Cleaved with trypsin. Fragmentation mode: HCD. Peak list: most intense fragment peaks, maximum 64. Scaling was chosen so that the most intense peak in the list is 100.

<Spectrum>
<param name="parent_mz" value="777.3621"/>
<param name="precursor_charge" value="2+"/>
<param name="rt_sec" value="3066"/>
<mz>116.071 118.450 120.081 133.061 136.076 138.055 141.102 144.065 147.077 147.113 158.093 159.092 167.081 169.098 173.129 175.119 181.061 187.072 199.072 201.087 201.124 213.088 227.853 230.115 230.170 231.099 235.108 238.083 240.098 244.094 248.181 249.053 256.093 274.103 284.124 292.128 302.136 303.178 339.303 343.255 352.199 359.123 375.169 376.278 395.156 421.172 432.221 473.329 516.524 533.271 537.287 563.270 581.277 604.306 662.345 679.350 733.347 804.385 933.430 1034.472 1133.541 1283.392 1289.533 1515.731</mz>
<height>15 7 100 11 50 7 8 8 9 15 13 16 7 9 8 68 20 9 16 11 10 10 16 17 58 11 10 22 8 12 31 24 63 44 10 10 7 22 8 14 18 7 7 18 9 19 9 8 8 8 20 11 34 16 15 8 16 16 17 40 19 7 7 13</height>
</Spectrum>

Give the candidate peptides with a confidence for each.
[Acetyl]-SSGFVTEAEATEQR
P(correct): 90%
Other possibilities: none found

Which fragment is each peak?
F immonium: 120.081
y1-NH3: 158.093
int(VT-CO): 173.129
y1: 175.119
b2-H2O: 199.072
int(EA): 201.087
int(VT): 201.124
int(TE-H2O): 213.088
int(TE): 231.099
b3-H2O: 256.093
b3: 274.103
int(TEA-H2O): 284.124
int(SGF): 292.128
int(TEA): 302.136
y2: 303.178
b4: 421.172
y3: 432.221
y4: 533.271
y5: 604.306
y6: 733.347
y7: 804.385
y8: 933.430
y9: 1034.472
y10: 1133.541

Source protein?
AT07420p (Dmel\CG14480, Q7JWU9), residues 2 to 15.

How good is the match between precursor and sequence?
m/z (calc) = 777.3575; error = +5.9 ppm.

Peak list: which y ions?
y1, y2, y3, y4, y5, y6, y7, y8, y9 and y10.